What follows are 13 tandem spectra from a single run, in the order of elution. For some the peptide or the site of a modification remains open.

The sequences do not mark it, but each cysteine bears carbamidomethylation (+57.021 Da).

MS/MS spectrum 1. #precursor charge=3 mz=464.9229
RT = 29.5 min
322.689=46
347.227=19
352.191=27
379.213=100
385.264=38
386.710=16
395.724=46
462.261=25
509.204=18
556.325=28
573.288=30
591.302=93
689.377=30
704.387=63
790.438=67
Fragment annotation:
y3+ 347.227
y4+ 462.261
y5+ 591.302
y6+ 704.387
b3+ 379.213
b6+ 689.377
b5-NH3+ 573.288
Best hit: IHQPNVLEDSIK
Confidence in the match: very likely, 90%

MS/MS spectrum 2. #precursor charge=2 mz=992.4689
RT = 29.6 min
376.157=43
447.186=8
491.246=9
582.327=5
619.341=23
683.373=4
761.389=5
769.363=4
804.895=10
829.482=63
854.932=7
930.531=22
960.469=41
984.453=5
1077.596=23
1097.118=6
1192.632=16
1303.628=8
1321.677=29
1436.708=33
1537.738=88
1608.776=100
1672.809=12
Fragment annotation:
y4+ 491.246
y5+ 619.341
y7+ 829.482
y8+ 930.531
y9+ 1077.596
y10+ 1192.632
y11+ 1321.677
y12+ 1436.708
y13+ 1537.738
y13++ 769.363
y14+ 1608.776
y14++ 804.895
b3+ 376.157
b4+ 447.186
precursor-CH4SO++ 960.469
int PIKQD 582.327
int PIKQDT 683.373
Best hit: M(+15.99)EVATDEDFTPIKQDTK
Confidence in the match: near certain, 99%

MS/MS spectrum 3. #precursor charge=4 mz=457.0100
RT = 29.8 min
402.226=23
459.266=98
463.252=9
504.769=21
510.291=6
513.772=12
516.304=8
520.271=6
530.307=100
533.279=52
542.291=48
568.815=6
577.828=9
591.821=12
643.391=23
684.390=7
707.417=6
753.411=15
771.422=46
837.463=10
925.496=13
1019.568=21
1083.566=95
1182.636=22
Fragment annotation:
y5+ 459.266
y6+ 530.307
y7+ 643.391
b4+ 516.304
b6+ 684.390
b7+ 771.422
b9+ 925.496
b9++ 463.252
b10++ 513.772
b11+ 1083.566
b11++ 542.291
b12+ 1182.636
b12++ 591.821
b7-H2O+ 753.411
b10-H2O++ 504.769
b11-CH4SO+ 1019.568
b11-H2O++ 533.279
Best hit: VM(+15.99)LRPASPGTGVIAGGAVR
Confidence in the match: near certain, 99%

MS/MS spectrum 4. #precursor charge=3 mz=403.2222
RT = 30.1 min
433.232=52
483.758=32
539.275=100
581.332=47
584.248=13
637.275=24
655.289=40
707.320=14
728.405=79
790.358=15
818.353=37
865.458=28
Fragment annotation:
y5+ 581.332
y6+ 728.405
y7+ 865.458
y7++ 433.232
y8++ 483.758
y9-NH3++ 539.275
Best hit: LQTHFSAYIK
Confidence in the match: very likely, 90%

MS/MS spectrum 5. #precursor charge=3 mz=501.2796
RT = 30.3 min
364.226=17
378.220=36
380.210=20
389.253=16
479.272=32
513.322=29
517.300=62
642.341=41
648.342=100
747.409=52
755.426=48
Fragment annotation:
y5+ 517.300
y6+ 648.342
y7+ 747.409
b3+ 380.210
b4+ 479.272
b5+ 642.341
b6+ 755.426
b6++ 378.220
Best hit: KNHVYLVMGAIEK
Confidence in the match: near certain, 99%

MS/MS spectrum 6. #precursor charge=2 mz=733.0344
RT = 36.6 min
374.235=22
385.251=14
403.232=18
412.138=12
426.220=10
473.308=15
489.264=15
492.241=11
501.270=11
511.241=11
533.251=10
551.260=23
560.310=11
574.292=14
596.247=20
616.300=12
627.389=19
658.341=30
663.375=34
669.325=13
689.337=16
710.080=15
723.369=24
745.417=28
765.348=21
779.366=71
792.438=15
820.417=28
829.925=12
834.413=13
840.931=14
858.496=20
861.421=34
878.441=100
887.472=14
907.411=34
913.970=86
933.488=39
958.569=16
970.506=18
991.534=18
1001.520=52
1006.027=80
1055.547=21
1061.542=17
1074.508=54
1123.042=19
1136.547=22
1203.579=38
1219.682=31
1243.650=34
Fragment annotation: no ion series assigned
Best hit: unassigned

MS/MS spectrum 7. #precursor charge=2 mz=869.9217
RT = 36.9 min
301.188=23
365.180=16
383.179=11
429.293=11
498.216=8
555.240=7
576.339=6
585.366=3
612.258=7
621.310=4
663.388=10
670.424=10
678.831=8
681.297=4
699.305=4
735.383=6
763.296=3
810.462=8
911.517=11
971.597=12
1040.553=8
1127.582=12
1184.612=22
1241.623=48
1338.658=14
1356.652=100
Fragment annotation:
y10+ 1040.553
y11+ 1127.582
b5+ 612.258
b6+ 699.305
b6-H2O+ 681.297
Best hit: M(+15.99)SITYSAISFSGFSPK
Confidence in the match: long shot, 35%
Lower-ranked matches: none of these [likely, 65%]

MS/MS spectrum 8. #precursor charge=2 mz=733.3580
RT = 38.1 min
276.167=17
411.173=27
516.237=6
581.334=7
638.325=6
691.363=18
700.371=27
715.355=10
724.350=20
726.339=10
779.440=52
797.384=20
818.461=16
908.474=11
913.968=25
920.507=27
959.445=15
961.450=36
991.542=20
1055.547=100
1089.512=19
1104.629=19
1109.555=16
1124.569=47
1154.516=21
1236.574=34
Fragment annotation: no ion series assigned
Best hit: no confident match

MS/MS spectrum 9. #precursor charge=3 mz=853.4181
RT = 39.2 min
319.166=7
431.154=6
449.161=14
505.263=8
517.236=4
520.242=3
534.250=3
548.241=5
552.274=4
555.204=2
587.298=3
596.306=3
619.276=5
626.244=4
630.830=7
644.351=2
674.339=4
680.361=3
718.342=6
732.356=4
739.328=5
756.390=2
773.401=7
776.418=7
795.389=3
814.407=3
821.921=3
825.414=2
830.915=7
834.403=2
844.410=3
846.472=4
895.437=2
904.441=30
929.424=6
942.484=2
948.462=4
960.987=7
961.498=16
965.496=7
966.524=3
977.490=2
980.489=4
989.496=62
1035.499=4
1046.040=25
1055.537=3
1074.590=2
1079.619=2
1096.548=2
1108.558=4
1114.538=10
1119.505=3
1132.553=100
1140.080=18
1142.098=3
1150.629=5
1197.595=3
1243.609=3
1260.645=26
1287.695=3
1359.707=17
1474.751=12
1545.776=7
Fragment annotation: no ion series assigned
Best hit: none found

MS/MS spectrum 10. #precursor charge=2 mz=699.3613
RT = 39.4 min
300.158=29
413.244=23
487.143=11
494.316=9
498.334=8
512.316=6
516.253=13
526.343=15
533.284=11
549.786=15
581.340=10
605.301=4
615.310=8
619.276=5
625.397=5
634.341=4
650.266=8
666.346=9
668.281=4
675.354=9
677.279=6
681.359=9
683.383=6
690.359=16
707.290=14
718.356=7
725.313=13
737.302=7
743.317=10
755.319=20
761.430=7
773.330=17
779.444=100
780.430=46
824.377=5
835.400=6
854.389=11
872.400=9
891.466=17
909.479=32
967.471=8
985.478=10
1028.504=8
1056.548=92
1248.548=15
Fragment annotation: no ion series assigned
Best hit: unassigned

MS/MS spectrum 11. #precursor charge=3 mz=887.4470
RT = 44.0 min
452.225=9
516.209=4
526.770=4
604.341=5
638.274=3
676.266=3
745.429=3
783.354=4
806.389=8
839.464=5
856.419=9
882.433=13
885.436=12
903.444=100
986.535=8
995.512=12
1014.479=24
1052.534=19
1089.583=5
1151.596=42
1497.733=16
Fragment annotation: no ion series assigned
Best hit: no peptide assigned

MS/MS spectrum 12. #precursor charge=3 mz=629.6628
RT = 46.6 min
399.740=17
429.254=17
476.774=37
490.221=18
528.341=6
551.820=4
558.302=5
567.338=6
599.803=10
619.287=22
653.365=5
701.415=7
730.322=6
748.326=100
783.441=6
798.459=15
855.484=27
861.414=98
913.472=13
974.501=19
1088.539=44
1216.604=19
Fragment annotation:
y4+ 619.287
y5+ 748.326
y6+ 861.414
y7+ 974.501
y8+ 1088.539
y9+ 1216.604
b10+ 913.472
y5-H2O+ 730.322
y9-H2O++ 599.803
b8-H2O+ 653.365
Best hit: ATAAVGSLQNLIEEWER
Confidence in the match: very likely, 90%

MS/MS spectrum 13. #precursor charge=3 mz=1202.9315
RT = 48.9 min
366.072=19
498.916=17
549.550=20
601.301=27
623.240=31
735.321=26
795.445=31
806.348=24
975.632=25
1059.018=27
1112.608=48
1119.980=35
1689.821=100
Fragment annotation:
y6+ 601.301
y16+ 1689.821
b6+ 735.321
b7+ 806.348
Best hit: EDDVYIAPAQVVTQAAFVPEAPLTTTDYPAM(+15.99)PVA
Confidence in the match: toss-up, 60%
Lower-ranked matches: none of these [toss-up, 40%]

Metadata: Material from Arabidopsis thaliana was analysed. Proteins were cut into peptides with trypsin. Spectrometer: Q Exactive.